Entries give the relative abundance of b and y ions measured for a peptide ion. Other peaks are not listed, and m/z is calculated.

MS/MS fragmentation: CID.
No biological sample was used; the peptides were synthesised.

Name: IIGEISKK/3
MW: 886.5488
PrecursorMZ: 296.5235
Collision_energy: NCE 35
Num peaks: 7
227.175 11 b2
238.166 3 y4++
331.198 100 y6++
362.240 2 y3
387.740 57 y7++
413.239 1 b4
475.324 3 y4

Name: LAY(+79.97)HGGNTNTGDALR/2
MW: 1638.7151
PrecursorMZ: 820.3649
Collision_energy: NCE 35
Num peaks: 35
288.203 4 y2
359.240 38 y3
373.693 1 y7++
428.158 16 b3
447.679 2 b8++
474.267 6 y4
481.239 1 y9++
531.289 11 y5
538.260 3 y11++
555.224 1 b10++
565.217 17 b4
583.735 1 b11++
606.789 46 y12++
622.238 13 b5
632.336 20 y6
676.767 3 b13++
679.260 7 b6
728.304 64 y13++
733.309 3 b14++
746.379 20 y7
763.823 18 y14++
793.303 32 b7
847.427 21 y8
894.351 5 b8
961.470 13 y9
1008.393 10 b9
1018.491 35 y10
1075.513 100 y11
1109.441 6 b10
1166.463 4 b11
1212.572 35 y12
1281.490 47 b12
1352.527 7 b13
1455.601 2 y13
1465.611 17 b14

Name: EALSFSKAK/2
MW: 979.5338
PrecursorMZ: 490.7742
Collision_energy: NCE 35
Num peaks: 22
147.113 8 y1
201.087 28 b2
217.142 2 y4++
218.150 11 y2
290.676 1 y5++
314.171 9 b3
334.192 8 y6++
346.245 6 y3
382.203 2 b7++
390.734 57 y7++
401.203 7 b4
417.721 2 b8++
426.253 47 y8++
433.277 46 y4
548.271 4 b5
580.345 57 y5
635.304 4 b6
667.377 100 y6
763.398 4 b7
780.461 54 y7
834.436 22 b8
851.499 4 y8